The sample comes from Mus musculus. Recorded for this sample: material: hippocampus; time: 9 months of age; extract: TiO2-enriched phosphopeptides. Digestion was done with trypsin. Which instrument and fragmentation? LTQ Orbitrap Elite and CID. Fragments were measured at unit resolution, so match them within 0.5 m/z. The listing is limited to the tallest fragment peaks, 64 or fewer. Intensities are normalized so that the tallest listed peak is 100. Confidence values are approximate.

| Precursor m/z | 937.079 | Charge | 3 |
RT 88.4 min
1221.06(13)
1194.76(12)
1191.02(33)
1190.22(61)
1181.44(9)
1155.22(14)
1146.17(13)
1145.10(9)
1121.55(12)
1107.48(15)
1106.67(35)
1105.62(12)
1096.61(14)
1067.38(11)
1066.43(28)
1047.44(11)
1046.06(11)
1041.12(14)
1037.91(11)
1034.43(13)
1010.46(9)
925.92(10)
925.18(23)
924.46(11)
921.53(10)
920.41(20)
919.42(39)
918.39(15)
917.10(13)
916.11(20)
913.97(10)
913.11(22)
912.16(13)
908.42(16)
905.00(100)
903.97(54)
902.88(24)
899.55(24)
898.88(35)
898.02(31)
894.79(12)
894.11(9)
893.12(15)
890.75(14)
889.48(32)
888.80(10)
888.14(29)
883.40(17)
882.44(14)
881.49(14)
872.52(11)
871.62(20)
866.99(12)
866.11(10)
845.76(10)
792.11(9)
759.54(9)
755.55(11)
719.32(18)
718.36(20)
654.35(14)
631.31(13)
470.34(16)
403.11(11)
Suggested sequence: [Acetyl]-SSTLS[Phospho]PTDFDSLEIQGQYSDINNR
Certainty: low
Other contenders: [Acetyl]-S[Phospho]STLSPTDFDSLEIQGQYSDINNR [very low]; [Acetyl]-SSTLSPTDFDS[Phospho]LEIQGQYSDINNR [very low]; [Acetyl]-SS[Phospho]TLSPTDFDSLEIQGQYSDINNR [very low]
Same sequence; the site is what is uncertain.
Protein match: Spectrin beta chain (Sptbn2, Q68FG2); Organism: Mus musculus
Fragment annotation for the leading candidate:
1221.06(13) ?
1194.76(12) ?
1191.02(33) ?
1190.22(61) y20++
1181.44(9) ?
1155.22(14) b21-H3PO4++
1146.17(13) ?
1145.10(9) ?
1121.55(12) ?
1107.48(15) ?
1106.67(35) y19++
1105.62(12) ?
1096.61(14) ?
1067.38(11) y9 isotope
1066.43(28) y9
1047.44(11) ?
1046.06(11) ?
1041.12(14) b19-H3PO4++
1037.91(11) ?
1034.43(13) ?
1010.46(9) ?
925.92(10) ?
925.18(23) ?
924.46(11) ?
921.53(10) ?
920.41(20) ?
919.42(39) ?
918.39(15) ?
917.10(13) ?
916.11(20) b17-H3PO4++
913.97(10) ?
913.11(22) ?
912.16(13) ?
908.42(16) ?
905.00(100) ?
903.97(54) ?
902.88(24) ?
899.55(24) ?
898.88(35) ?
898.02(31) ?
894.79(12) ?
894.11(9) ?
893.12(15) ?
890.75(14) ?
889.48(32) ?
888.80(10) ?
888.14(29) ?
883.40(17) ?
882.44(14) ?
881.49(14) y7
872.52(11) ?
871.62(20) ?
866.99(12) ?
866.11(10) ?
845.76(10) ?
792.11(9) ?
759.54(9) b14-H3PO4++
755.55(11) ?
719.32(18) ?
718.36(20) y6
654.35(14) ?
631.31(13) y5
470.34(16) ?
403.11(11) y3